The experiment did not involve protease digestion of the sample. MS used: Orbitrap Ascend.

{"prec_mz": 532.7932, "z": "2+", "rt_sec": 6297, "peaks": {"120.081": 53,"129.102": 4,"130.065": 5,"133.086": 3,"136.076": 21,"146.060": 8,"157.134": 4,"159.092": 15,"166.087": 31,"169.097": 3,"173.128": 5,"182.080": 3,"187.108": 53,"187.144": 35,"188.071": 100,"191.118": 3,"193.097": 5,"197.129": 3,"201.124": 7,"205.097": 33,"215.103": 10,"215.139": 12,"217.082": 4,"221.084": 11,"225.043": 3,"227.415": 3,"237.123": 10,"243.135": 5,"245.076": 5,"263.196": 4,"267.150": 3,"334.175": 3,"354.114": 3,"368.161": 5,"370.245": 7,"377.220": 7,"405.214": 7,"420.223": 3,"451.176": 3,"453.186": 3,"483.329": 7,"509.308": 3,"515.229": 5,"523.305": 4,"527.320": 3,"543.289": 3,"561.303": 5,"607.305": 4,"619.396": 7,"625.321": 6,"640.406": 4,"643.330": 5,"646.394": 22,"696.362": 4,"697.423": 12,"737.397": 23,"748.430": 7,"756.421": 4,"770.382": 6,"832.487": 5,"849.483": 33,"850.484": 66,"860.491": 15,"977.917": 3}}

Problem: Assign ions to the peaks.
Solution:
205.10,y1+ +W
368.16,y2+ +Y
737.40,y6+
850.48,y7+ +I
215.10,b2+ +DV
527.32,b5+ +IKA
640.41,b6+ +L
697.42,b7+ +G
860.49,b8+ +Y
509.31,b5-H2O+
187.11,a2+
334.18,int. LGY
370.25,int. KALG
405.21,int. ALGY
136.08,immonium Y
159.09,immonium W

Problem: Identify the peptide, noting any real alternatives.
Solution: DVIKALGYW
Probability: 0.99

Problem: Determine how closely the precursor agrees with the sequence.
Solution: Error in ppm: +1.5 (calculated m/z 532.7924).

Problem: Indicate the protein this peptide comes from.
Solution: E3 ubiquitin-protein ligase RNF149 (RNF149, Q8NC42), residues 312 to 320.